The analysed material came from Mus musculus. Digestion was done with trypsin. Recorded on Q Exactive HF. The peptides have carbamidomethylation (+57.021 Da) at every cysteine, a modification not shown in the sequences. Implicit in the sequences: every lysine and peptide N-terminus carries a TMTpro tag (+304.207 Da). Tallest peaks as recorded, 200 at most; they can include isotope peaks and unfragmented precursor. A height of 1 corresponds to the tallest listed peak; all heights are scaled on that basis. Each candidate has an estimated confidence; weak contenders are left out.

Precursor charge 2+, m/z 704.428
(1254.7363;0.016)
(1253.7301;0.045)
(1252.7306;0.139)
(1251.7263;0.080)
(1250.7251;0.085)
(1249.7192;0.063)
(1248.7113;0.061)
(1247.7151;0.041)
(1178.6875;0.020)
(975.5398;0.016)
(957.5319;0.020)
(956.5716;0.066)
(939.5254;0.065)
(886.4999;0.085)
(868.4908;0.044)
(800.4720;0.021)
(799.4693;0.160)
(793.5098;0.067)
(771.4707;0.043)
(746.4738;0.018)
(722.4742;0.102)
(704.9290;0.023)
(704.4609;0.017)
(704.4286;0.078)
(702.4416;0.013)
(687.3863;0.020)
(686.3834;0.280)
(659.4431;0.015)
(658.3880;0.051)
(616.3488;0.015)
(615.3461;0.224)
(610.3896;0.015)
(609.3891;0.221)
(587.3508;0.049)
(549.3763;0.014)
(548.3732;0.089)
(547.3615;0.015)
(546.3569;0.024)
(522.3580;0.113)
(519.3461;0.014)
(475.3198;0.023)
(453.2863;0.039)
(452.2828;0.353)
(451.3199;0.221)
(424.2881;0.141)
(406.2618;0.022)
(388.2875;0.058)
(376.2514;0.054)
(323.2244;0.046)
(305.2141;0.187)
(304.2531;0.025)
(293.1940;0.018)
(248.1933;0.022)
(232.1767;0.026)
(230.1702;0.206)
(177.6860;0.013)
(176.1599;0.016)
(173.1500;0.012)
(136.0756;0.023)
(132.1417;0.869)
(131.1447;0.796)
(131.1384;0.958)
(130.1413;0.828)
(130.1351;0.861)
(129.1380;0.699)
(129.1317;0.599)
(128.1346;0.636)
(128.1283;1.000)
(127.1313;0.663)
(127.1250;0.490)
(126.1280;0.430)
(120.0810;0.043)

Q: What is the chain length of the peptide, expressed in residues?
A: Residue count: 7.

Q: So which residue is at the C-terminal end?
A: K, that is, lysine.

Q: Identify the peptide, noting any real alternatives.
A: FYALSAK
Chance of being right: 99%

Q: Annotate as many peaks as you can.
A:
reporter: 128.1283
reporter: 131.1384
reporter: 132.1417
reporter: 130.1351
reporter: 130.1413
reporter: 131.1447
reporter: 129.1380
reporter: 127.1313
reporter: 128.1346
reporter: 129.1317
reporter: 127.1250
reporter: 126.1280
b1: 452.2828
b3: 686.3834
b2: 615.3461
y3: 609.3891
y1: 451.3199
whole tag: 305.2141
b4: 799.4693
a1: 424.2881
y2: 522.3580
y4: 722.4742
b5: 886.4999
parent(2+): 704.4286
y5: 793.5098
y6: 956.5716
b6-18: 939.5254
a3: 658.3880
a2: 587.3508
b5-18: 868.4908
immonium F: 120.0810
a4: 771.4707
b1+i: 453.2863
immonium Y: 136.0756
parent(2+)+i: 704.9290
b4+i: 800.4720
b3+i: 687.3863
b6: 957.5319
y4-18: 704.4609
y3+i: 610.3896
b2+i: 616.3488

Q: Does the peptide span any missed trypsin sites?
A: No missed cleavages.

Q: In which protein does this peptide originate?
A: Calreticulin (Calr, P14211), residues 74 to 80.

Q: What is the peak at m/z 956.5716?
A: m/z 956.5716 corresponds to y6, i.e. the last 6 residues (YALSAK), charge 1+.

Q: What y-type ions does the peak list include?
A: y1, y2, y3, y4, y5 and y6.